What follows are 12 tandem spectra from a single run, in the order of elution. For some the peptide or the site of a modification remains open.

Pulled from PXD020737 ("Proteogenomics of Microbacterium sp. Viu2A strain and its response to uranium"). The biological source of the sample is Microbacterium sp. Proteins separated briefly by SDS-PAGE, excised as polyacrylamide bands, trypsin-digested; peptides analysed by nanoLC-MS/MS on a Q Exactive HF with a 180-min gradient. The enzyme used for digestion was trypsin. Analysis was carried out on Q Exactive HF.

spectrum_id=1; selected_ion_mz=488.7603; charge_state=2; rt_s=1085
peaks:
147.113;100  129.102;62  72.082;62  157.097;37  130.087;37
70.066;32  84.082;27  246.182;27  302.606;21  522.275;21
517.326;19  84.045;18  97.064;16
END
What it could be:
#1 SPM[Oxidation]QATVVK | 90%
PTMs: oxidation on M3 | Molecular formula: C41H73N11O14S | Theoretical neutral mass: 975.5059 Da | Error: +0.1 ppm | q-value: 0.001
Explained peaks:
y1 +K: 147.113
y2 +V: 246.182
y5 +ATV: 517.326
y1-H2O: 129.102
y1-NH3: 130.087
a2: 157.097
immonium P: 70.066
immonium V: 72.082
immonium Q-NH3: 84.045
immonium K-NH3: 84.082

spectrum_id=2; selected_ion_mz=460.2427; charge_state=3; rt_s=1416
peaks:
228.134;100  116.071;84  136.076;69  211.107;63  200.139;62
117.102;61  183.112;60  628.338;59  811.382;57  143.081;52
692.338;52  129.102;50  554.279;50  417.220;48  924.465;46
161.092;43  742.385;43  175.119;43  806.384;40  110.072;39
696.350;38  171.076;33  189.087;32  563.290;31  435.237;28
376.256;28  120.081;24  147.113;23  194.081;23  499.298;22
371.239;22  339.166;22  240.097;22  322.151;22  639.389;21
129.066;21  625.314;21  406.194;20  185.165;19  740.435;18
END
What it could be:
#1 VQQVIDAAHANGR | 75%
#2 VQQVLDAAHANGR | 25%
Explained peaks under the best match:
y1 +R: 175.119
y4 +ANG: 417.220
y5 +H: 554.279
y6 +A: 625.314
y7 +A: 696.350
y8 +D: 811.382
y8++: 406.194
y9 +I: 924.465
b2 +VQ: 228.134
b2-NH3: 211.107
b3-NH3: 339.166
a2: 200.139
immonium H: 110.072

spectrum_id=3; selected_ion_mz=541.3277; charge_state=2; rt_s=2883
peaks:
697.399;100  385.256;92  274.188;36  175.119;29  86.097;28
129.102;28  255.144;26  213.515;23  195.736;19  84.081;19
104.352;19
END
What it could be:
#1 MRPRRLPR | 50%
#2 other | 50%
Explained peaks:
y1 +R: 175.119
y3 +LP: 385.256
b5: 697.399
y2-NH3: 255.144
immonium L/I: 86.097

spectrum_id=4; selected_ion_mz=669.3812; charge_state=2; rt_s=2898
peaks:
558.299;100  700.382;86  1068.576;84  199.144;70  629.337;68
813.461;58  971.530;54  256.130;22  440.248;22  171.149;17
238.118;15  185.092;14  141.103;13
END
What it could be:
#1 VVAPSALAAPGQTR | 99%
PTMs: none | Molecular formula: C58H100N18O18 | Theoretical neutral mass: 1336.7463 Da | Error: +1.2 ppm | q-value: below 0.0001
Explained peaks:
y5: 558.299
y6 +A: 629.337
y7 +A: 700.382
y8 +L: 813.461
y10 +SA: 971.530
y11 +P: 1068.576
b2 +VV: 199.144
a2: 171.149
int(PS): 185.092
int(APS-H2O): 238.118
int(APS): 256.130
int(PSALA): 440.248

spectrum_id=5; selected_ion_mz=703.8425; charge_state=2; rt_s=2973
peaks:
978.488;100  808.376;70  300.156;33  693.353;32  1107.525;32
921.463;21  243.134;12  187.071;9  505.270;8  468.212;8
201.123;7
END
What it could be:
#1 ADLEGLDSTTASAR | 99%
PTMs: none | Molecular formula: C56H95N17O25 | Theoretical neutral mass: 1405.6685 Da | Error: +1.4 ppm | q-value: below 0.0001
Explained peaks:
y5: 505.270
y7 +ST: 693.353
y8 +D: 808.376
y9 +L: 921.463
y10 +G: 978.488
y11 +E: 1107.525
b2 +AD: 187.071
b3 +L: 300.156
b5-H2O: 468.212
int(LE): 243.134

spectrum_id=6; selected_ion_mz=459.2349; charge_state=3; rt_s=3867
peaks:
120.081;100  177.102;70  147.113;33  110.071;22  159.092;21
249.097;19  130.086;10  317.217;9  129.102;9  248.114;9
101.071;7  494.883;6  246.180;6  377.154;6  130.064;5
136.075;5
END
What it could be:
#1 GFQHQFWQAVK | 90%
PTMs: none | Molecular formula: C66H90N18O15 | Theoretical neutral mass: 1374.6833 Da | Error: -0.3 ppm | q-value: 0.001
Explained peaks:
y1 +K: 147.113
y2 +V: 246.180
y3 +A: 317.217
y1-H2O: 129.102
y1-NH3: 130.086
a2: 177.102
immonium Q: 101.071
immonium H: 110.071
immonium F: 120.081
immonium W: 159.092

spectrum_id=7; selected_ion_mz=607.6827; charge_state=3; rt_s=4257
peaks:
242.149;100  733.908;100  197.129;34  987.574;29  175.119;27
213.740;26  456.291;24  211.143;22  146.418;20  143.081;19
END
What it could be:
#1 AAVLPLSRNENLSPLAR | 90%
PTMs: none | Molecular formula: C79H137N25O24 | Theoretical neutral mass: 1820.0268 Da | Error: -0.3 ppm | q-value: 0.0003
Explained peaks:
y1 +R: 175.119
y4 +PLA: 456.291
y13++: 733.908
b2 +AA: 143.081
b3 +V: 242.149
int(LP): 211.143

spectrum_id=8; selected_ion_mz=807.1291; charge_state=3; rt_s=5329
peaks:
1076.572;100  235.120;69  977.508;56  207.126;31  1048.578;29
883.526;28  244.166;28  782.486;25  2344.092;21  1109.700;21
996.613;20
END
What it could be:
#1 RVELTSYAGVPHLITPIITNPK | 90%
PTMs: none | Molecular formula: C111H183N29O31 | Theoretical neutral mass: 2418.3635 Da | Error: +0.8 ppm | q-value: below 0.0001
Explained peaks:
y2 +PK: 244.166
y7: 782.486
y8 +T: 883.526
y9 +I: 996.613
y10 +L: 1109.700
b9: 977.508
b10 +V: 1076.572
a10: 1048.578
int(PH-CO): 207.126
int(PH): 235.120

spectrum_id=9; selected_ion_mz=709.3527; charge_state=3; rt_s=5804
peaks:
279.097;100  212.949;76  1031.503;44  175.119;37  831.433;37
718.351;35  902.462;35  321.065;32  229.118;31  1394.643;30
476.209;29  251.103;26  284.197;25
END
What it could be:
#1 YDVELIGASFEAINKGEDR | 90%
PTMs: none | Molecular formula: C93H144N24O33 | Theoretical neutral mass: 2125.0328 Da | Error: +1.6 ppm | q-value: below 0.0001
Explained peaks:
y1 +R: 175.119
y4 +GED: 476.209
y6 +NK: 718.351
y7 +I: 831.433
y8 +A: 902.462
y9 +E: 1031.503
b2 +YD: 279.097
a2: 251.103
int(VE): 229.118
int(LIG): 284.197

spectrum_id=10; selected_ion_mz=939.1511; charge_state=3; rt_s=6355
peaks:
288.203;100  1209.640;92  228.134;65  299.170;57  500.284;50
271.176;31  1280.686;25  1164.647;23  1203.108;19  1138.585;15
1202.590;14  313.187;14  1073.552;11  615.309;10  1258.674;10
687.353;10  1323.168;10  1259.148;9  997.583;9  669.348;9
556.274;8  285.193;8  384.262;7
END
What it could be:
#1 AVGALEEDISKLTDDELRNETVELR | 90%
PTMs: none | Molecular formula: C118H199N33O46 | Theoretical neutral mass: 2814.4247 Da | Error: +2.4 ppm | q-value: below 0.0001
Explained peaks:
y2 +LR: 288.203
y10: 1258.674
y11++ +D: 687.353
y18++: 1073.552
y20++ +EE: 1202.590
y21++ +L: 1259.148
y23++ +GA: 1323.168
b3 +AVG: 228.134
b4 +A: 299.170
y2-NH3: 271.176
b12-NH3: 1209.640

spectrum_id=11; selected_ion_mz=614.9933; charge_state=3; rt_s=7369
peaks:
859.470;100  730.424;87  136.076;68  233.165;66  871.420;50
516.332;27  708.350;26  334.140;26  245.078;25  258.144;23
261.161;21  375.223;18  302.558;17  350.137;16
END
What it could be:
#1 RFIVVDELYDAFVEK | 90%
PTMs: none | Molecular formula: C87H131N19O25 | Theoretical neutral mass: 1841.9564 Da | Error: +0.9 ppm | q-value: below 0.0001
Explained peaks:
y3 +VEK: 375.223
y6 +DAF: 708.350
y7 +Y: 871.420
b4: 516.332
b6 +VD: 730.424
b7 +E: 859.470
y2-H2O: 258.144
int(FI-CO): 233.165
int(DE): 245.078
int(FI): 261.161
int(DAF): 334.140
int(YDA): 350.137
immonium Y: 136.076

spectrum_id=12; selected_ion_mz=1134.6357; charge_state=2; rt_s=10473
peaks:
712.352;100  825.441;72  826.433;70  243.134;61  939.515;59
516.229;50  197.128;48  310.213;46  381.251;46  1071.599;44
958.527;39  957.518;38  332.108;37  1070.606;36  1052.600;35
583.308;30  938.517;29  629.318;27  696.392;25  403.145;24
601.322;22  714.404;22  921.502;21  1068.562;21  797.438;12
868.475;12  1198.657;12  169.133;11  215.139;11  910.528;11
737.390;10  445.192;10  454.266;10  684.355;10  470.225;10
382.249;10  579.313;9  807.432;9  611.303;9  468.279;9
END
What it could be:
#1 LSGLETITAAIPVIASEDLIEI | 60%
#2 other | 40%
Explained peaks:
y11: 1198.657
b6: 601.322
b7 +I: 714.404
b10 +TAA: 957.518
b11 +I: 1070.606
y2-H2O: 243.134
b6-H2O: 583.308
b7-H2O: 696.392
b8-H2O: 797.438
b9-H2O: 868.475
b10-H2O: 939.515
b11-H2O: 1052.600
int(IPV): 310.213
int(SED): 332.108
int(AIPV): 381.251
int(ASED): 403.145
int(SEDL): 445.192
int(PVIAS): 468.279
b10 13C: 958.527